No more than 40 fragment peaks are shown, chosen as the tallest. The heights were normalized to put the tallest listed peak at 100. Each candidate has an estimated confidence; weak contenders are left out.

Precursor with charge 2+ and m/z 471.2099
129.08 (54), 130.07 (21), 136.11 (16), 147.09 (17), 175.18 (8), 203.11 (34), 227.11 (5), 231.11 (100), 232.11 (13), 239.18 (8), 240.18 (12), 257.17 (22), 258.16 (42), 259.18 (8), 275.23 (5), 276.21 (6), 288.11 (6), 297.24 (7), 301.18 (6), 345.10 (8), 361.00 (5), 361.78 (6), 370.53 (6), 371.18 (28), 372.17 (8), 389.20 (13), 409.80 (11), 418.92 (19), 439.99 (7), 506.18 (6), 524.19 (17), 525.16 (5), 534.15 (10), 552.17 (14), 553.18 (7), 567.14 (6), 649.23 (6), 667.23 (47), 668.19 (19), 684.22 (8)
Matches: not identified

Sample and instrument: In terms of species, the sample is from Mus musculus. Spinal cord lysates (100 µg) separated by 10% SDS-PAGE, Coomassie stained, each lane cut into six slices, in-gel trypsin digestion, C18 desalting; LC-MS/MS on Orbitrap Fusion Lumos. Sample details: material: spinal cord lysate; extract: SDS-PAGE gel slice, in-gel trypsin digest. Spectrometer: Orbitrap Fusion Lumos. Low-resolution MS/MS; allow 0.5 m/z on fragment masses.